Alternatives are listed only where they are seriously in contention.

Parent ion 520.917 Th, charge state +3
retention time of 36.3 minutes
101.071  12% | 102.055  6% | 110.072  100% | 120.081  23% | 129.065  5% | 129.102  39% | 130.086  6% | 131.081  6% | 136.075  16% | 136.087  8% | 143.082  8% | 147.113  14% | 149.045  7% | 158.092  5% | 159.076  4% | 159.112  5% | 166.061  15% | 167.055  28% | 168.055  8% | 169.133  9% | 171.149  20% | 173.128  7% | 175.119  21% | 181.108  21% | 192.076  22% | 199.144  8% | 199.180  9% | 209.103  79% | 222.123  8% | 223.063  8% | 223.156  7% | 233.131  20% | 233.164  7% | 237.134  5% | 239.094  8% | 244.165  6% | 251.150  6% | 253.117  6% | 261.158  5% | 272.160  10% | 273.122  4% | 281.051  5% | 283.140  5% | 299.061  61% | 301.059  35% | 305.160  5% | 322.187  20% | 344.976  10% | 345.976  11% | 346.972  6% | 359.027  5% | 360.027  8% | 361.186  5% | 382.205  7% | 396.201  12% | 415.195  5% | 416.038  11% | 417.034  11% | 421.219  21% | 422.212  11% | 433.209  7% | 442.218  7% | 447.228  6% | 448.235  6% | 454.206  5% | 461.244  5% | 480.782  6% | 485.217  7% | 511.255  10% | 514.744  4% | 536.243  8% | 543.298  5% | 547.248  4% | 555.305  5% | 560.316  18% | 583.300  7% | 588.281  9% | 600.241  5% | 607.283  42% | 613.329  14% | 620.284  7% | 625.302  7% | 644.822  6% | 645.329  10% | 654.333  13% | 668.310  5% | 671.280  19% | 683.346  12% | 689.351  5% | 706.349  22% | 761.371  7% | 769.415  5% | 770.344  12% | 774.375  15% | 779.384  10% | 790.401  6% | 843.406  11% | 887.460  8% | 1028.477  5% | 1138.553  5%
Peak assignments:
y1: 175.119
y3: 485.217
y4: 600.241
y5: 671.280
y6: 770.344
y7^2: 454.206
y10^2: 620.284
b2: 209.103
b3: 322.187
b6: 654.333
b7^2: 396.201
y1-NH3: 158.092
y3-CH4SO: 421.219
y4-CH4SO: 536.243
y5-CH4SO: 607.283
y6-CH4SO: 706.349
y7-CH4SO: 843.406
y7-CH4SO^2: 422.212
y10-CH4SO^2: 588.281
y11-NH3^2: 668.310
b7-NH3: 774.375
a2: 181.108
imm(Q): 101.071
imm(H): 110.072
imm(F): 120.081
imm(Y): 136.075
ID: AHIFGQHVADYM[Oxidation]R
Certainty: confident, 99%
Modified residues: oxidation on M12 | Molecular formula: C69H101N21O19S | Calculated mass: 1559.7303 Da | Share of listed intensity explained: 42% | Cleavages seen: 8 of 12 | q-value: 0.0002 | Precursor neutral mass: 1559.729 Da | Order not shown by the fragments: A1-H2, F4-Q6, Y11-M12

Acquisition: The analysed material came from Drosophila melanogaster. Enzymatic digestion was performed using trypsin. Run on Q Exactive, fragmented with HCD.